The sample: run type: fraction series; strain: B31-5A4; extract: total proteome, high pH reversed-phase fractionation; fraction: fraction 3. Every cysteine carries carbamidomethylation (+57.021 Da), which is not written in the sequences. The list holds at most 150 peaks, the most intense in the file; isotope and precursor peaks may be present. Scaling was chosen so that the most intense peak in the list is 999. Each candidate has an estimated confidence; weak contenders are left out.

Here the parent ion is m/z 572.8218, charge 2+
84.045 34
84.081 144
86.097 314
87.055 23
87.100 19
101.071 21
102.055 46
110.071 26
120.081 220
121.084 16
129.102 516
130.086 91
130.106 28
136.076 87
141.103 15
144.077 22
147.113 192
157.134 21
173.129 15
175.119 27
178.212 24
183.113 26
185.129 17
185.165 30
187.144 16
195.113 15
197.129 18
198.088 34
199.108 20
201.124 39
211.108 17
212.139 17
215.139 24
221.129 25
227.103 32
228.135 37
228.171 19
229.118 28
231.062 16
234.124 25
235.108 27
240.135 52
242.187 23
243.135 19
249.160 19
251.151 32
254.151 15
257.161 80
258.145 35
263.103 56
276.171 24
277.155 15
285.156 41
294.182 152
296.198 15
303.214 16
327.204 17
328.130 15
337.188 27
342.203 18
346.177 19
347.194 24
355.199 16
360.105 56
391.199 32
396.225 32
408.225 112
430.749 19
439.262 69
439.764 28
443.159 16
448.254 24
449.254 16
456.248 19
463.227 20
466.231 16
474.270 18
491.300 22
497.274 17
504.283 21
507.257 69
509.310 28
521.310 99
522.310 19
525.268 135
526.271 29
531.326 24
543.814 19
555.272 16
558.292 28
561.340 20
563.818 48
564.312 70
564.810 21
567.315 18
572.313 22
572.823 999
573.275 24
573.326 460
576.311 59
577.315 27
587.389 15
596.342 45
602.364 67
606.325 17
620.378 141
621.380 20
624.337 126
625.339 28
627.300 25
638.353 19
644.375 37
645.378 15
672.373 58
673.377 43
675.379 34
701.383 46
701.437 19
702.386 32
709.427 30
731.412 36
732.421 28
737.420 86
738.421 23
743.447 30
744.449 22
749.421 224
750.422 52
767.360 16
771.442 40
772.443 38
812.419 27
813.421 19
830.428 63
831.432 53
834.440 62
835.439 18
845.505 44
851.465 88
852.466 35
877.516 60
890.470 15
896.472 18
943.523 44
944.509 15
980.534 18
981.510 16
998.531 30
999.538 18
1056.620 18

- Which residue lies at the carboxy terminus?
  The residue is lysine (K).

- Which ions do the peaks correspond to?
  147.113: y1
294.182: y2
408.225: y3
521.310: y4
620.378: y5
749.421: y6
877.516: y7
439.262: y7^2
396.225: b4
525.268: b5
624.337: b6
737.420: b7
851.465: b8
998.531: b9
129.102: y1-18
130.086: y1-17
276.171: y2-18
277.155: y2-17
391.199: y3-17
504.283: y4-17
731.412: y6-18
430.749: y7-17^2
507.257: b5-18
606.325: b6-18
834.440: b8-17
981.510: b9-17
84.045: a1
240.135: a3
497.274: a5
596.342: a6
709.427: a7
563.818: p-18^2
564.312: p-17^2
572.823: p^2
201.124: int EV-28
211.108: int EV-18
228.135: int LN
228.171: int VK
229.118: int EV
258.145: int KE
327.204: int VLN
342.203: int EVL
456.248: int EVLN
474.270: int VLNF
84.081: imm. K-17
86.097: imm. L/I
87.055: imm. N
102.055: imm. E
120.081: imm. F
87.100: imm. L/I+i
121.084: imm. F+i
130.106: y1-18+i
439.764: y7^2+i
522.310: y4+i
526.271: b5+i
564.810: p-17^2+i
573.326: p^2+i
621.380: y5+i
625.339: b6+i
732.421: y6-18+i
738.421: b7+i
750.422: y6+i
835.439: b8-17+i
852.466: b8+i
999.538: b9+i

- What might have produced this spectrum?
  [Glu->pyro-Glu]-EGVKEVLNFK (confident, 99%)

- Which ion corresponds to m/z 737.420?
  The m/z 737.420 peak is b7, meaning the first 7 residues (EGVKEVL), charge 1+.

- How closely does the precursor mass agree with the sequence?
  The calculated m/z equals 572.8217; accordingly, the error equals +0.2 ppm.